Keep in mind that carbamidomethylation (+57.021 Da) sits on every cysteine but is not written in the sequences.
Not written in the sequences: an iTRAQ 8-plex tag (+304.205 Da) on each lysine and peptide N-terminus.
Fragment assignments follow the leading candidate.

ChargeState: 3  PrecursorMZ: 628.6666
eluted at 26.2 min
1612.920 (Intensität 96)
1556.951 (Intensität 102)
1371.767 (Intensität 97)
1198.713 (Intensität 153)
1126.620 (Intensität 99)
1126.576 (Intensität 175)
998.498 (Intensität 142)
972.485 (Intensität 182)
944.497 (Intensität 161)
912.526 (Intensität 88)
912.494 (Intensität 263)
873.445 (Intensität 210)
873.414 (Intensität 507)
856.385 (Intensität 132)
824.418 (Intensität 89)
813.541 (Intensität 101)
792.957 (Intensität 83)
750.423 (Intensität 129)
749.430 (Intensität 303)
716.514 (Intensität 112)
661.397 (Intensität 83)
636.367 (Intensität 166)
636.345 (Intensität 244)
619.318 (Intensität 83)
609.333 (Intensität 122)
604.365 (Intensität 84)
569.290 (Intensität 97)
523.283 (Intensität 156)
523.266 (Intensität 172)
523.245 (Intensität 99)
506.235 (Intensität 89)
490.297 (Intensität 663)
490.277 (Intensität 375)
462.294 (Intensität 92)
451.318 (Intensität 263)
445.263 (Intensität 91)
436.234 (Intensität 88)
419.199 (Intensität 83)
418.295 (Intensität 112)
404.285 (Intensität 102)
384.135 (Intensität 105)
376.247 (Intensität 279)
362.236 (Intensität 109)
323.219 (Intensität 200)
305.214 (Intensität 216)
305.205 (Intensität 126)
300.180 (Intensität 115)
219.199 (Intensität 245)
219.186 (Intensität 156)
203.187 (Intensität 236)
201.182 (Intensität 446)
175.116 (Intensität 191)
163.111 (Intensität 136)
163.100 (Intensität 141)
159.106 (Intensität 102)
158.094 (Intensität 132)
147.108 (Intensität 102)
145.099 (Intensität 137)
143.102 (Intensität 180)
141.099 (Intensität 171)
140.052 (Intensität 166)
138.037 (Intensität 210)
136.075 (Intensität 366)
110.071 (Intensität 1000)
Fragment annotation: imm(H) 110.071 | b2 490.297 | b5 873.414 | imm(Y) 136.075 | y7 749.430 | b1 376.247 | y8 912.494 | y6 636.345 | intact tag 305.214 | y1 175.116 | b6 972.485 | y10 1126.576 | y5 523.266 | y1-17 158.094 | b5-17 856.385 | b3-18 609.333 | HMD internal 384.135 | a2 462.294 | y5-17 506.235 | y4 436.234 | y6-17 619.318 | y4-17 419.199
Sequences that fit: {"ANHMDVYLISGGFR": 0.99}
Chemical formula: C77[13C]7H130N23[15N]O23S
Theoretical neutral mass: 1882.9667 Da
Backbone bonds with an ion: 10 of 13
Neutral mass: 1882.978 Da
Residues whose order the peaks leave open: H3-M4, G11-F13

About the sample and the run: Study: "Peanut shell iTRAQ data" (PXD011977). Species sampled: Arachis hypogaea. Experimental condition: run type: fraction series; material: shell; extract: high-pH reversed-phase peptide fraction; itraq channels: mixed treatment conditions. Proteins were subjected to digestion with trypsin. Which instrument? TripleTOF 5600.